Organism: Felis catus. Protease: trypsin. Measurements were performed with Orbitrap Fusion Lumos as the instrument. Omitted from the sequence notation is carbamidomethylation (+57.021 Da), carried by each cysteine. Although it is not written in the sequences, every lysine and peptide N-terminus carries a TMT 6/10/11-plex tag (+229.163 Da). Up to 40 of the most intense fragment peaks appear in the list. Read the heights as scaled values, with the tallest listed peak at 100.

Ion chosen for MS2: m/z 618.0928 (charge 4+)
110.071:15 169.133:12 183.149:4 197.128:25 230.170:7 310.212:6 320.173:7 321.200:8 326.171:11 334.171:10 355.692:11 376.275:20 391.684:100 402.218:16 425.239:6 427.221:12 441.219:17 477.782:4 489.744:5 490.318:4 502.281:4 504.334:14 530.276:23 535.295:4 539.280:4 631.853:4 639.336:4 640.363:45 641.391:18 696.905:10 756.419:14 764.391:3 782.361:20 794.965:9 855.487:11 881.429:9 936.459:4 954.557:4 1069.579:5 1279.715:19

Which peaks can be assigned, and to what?
mz,ion
376.275,y1
504.334,y2
641.391,y3
321.200,y3^2
756.419,y4
855.487,y5
954.557,y6
477.782,y6^2
1069.579,y7
535.295,y7^2
1279.715,y9
640.363,y9^2
696.905,y10^2
794.965,y12^2
402.218,b2
530.276,b3
334.171,b4^2
782.361,b5
391.684,b5^2
881.429,b6
441.219,b6^2
489.744,b7^2
539.280,b8^2
631.853,y9-NH3^2
502.281,a3
169.133,internal-VP-CO
197.128,internal-VP
310.212,internal-PVI
326.171,internal-PLD
425.239,internal-PLDV
639.336,internal-PLDVVD
110.071,imm. H
230.170,cleaved tag

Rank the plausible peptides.
GDQHDVPVIPLDVVDHQK
How sure: firm
Alternative assignments: none close